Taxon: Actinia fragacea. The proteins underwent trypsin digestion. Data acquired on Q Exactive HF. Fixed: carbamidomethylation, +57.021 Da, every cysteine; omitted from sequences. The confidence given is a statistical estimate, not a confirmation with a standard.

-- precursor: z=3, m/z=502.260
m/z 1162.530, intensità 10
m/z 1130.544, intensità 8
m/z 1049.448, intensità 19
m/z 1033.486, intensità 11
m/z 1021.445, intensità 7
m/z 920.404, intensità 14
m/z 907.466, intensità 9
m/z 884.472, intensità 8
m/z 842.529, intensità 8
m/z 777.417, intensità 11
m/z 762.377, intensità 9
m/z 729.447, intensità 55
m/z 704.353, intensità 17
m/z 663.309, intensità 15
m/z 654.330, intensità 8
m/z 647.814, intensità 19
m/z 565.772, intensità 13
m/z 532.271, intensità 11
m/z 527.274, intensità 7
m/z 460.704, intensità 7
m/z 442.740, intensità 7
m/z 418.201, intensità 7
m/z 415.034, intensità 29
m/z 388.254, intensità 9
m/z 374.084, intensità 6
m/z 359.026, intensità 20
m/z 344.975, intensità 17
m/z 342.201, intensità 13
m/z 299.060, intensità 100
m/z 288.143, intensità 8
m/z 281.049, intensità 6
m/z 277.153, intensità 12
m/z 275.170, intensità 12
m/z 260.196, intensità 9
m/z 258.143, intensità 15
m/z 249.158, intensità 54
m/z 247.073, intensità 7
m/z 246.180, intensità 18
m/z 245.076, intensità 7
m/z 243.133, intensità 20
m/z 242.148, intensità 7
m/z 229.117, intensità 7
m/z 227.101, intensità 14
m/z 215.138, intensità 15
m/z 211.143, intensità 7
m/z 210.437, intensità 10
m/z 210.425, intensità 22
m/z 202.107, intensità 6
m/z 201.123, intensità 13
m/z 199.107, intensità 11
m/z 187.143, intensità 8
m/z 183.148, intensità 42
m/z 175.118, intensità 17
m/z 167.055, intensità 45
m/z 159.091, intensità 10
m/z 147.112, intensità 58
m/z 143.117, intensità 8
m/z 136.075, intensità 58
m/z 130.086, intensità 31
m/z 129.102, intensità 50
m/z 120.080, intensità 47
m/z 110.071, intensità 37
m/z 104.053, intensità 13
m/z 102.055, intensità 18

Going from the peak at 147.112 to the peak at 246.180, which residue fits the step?
The gap comes to 99.068. The residue that fits is valine (V), residue mass 99.068.

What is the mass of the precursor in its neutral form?
Evaluating 3 × (m/z − 1.00728) gives 1503.758 Da.

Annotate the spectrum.
y1+ (147.112), y2+ (246.180), y10++ (647.814), y11++ (704.353), b2+ (211.143), b4+ (527.274), b7+ (884.472), b7++ (442.740), b9+ (1130.544), b9++ (565.772), y1-H2O+ (129.102), y1-NH3+ (130.086), a2+ (183.148), imm(E) (102.055), imm(M) (104.053), imm(F) (120.080)

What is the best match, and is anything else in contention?
PICRPIFMDEVK
Confidence: confident